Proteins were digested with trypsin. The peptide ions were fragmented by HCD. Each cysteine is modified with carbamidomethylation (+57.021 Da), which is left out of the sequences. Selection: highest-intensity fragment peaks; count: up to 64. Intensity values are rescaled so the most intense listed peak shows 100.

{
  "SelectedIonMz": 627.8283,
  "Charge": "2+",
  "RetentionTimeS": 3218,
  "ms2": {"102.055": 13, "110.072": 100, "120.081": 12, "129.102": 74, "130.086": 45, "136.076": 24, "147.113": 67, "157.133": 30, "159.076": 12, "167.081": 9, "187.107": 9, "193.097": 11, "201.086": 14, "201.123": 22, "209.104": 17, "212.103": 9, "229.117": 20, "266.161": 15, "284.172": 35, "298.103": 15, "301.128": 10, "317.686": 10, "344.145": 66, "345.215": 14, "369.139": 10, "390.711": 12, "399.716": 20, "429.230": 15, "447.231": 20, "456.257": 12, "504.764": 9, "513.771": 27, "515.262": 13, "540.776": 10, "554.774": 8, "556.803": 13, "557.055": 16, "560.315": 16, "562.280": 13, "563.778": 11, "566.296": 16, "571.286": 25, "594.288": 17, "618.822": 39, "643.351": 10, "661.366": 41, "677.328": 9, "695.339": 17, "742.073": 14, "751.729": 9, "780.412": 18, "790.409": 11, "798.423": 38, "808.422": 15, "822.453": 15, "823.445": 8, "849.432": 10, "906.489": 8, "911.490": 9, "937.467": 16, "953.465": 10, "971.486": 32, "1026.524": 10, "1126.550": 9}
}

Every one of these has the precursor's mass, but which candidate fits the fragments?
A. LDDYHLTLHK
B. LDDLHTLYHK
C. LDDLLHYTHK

B. b and y ions matched in the spectrum: 10 for A, 18 for B and 12 for C.

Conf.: almost certain
Ion assignments: {"H immonium": 110.072, "y1-18": 129.102, "y1": 147.113, "b3": 344.145, "y1-17": 130.086, "y5": 661.366, "prec-18^2": 618.822, "y6": 798.423, "y2": 284.172, "b8": 971.486, "y8^2": 513.771, "y9^2": 571.286, "Y immonium": 136.076, "a2": 201.123, "b2": 229.117, "y6^2": 399.716, "y3": 447.231, "y6-18": 780.412, "b5": 594.288, "b6": 695.339, "y4": 560.315, "a5": 566.296, "y2-18": 266.161, "b7": 808.422, "y9-18^2": 562.280, "int HTLY": 515.262, "y6-18^2": 390.711, "y7^2": 456.257, "b7-18": 790.409, "int YH": 301.128, "y5-18": 643.351, "y8": 1026.524, "b8-18": 953.465, "b6-18": 677.328, "y8-18^2": 504.764, "b9^2": 554.774}